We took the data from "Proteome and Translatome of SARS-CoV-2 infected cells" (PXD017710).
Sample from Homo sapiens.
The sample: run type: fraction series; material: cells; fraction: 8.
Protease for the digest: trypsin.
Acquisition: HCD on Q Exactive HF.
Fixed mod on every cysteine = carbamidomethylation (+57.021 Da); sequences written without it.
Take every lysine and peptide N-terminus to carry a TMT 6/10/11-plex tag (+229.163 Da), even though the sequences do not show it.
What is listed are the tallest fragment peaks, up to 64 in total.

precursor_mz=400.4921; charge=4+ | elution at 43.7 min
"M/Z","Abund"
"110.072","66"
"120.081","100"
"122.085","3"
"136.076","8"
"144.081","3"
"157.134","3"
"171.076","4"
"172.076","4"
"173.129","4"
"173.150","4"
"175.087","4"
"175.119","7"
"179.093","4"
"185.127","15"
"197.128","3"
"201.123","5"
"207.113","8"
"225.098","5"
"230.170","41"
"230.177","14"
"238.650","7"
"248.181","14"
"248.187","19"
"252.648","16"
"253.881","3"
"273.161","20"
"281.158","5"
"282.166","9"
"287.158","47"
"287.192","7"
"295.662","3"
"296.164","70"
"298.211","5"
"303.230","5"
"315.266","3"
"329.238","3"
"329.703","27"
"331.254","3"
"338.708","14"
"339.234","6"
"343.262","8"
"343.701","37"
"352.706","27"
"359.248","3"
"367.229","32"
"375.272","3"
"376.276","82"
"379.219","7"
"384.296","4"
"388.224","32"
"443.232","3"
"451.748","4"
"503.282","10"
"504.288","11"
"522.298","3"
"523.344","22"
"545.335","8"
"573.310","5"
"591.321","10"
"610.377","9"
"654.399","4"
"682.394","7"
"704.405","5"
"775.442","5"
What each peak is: {"376.28": "y1 +K", "523.34": "y2 +F", "610.38": "y3 +S", "367.23": "b1 +H", "504.29": "b2 +H", "252.65": "b2^2+", "591.32": "b3 +S", "296.16": "b3^2+", "704.41": "b4 +L", "352.71": "b4^2+", "775.44": "b5 +A", "388.22": "b5^2+", "359.25": "y1-NH3", "573.31": "b3-H2O", "287.16": "b3-H2O^2+", "343.70": "b4-H2O^2+", "379.22": "b5-H2O^2+", "339.23": "a1", "157.13": "internal LA-CO", "173.13": "internal SL-CO", "185.13": "internal LA", "201.12": "internal SL", "225.10": "internal HS", "298.21": "internal LAL", "110.07": "immonium H", "120.08": "immonium F", "230.17": "tag ion"}
ID: HHSLALTSFK - secure, 99%
Elemental formula: C68[13C]8H121N17[15N]2O18
Calculated monoisotopic mass: 1597.9346 Da
Mass error: +2.9 ppm
Explained intensity: 72%
Species: Homo sapiens
Neutral mass: 1597.939 Da
Order taken from the database: L6-T7